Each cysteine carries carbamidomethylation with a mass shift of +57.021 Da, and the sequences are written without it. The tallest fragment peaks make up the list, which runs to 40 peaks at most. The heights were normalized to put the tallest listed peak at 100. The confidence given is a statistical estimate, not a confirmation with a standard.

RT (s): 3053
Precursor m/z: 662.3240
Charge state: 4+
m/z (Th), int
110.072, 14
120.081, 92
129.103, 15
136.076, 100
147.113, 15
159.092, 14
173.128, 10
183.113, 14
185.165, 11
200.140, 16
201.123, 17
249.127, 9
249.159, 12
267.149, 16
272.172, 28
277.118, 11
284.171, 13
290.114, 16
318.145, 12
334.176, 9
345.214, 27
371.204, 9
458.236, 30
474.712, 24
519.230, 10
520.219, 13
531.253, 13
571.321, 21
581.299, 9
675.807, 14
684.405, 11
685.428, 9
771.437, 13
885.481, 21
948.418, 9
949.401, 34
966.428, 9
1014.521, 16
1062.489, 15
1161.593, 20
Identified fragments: 136.08 (imm. Y), 120.08 (imm. F), 949.40 (b10-NH3+), 458.24 (y4+), 474.71 (b10-H2O++), 571.32 (y5+), 885.48 (y8+), 1161.59 (y10+), 201.12 (IS internal), 200.14 (a2+), 1014.52 (y9+), 267.15 (b3-H2O+), 129.10 (y1-H2O+), 1062.49 (b11-NH3+), 147.11 (y1+), 110.07 (imm. H), 183.11 (IS-H2O internal), 520.22 (b5-NH3+), 531.25 (b11-H2O++), 284.17 (y2+), 771.44 (y7+), 277.12 (FE internal), 684.41 (y6+), 519.23 (b5-H2O+), 173.13 (IS-CO internal), 371.20 (y3+), 966.43 (b10+), 581.30 (y10++), 334.18 (IYG internal), 948.42 (b10-H2O+)
Shortlist:
#1 QVGDHISGGDIYGSVFENSLISSHK (prob. 90%)
Calculated monoisotopic mass: 2645.2722 Da | Matched intensity: 80% | Backbone bonds with an ion: 11 of 24 | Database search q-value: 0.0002 | From protein: V-type proton ATPase catalytic subunit A (VMA1, P17255) | Location: 148-172 | Measured neutral mass: 2645.267 Da | Order taken from the database: Q1-D10, I11-V15

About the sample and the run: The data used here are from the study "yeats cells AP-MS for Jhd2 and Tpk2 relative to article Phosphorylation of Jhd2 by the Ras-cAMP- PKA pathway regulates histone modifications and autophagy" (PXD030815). Sample species: Saccharomyces cerevisiae. The sample: material: affinity-purified protein complexes from cell lysate; medium: YPD rich medium; time: grown to OD600 1.0; extract: anti-FLAG or IgG bead affinity purification, on-bead trypsin digest. Proteolysis was carried out with trypsin. Note that the data were acquired on Q Exactive HF with HCD fragmentation.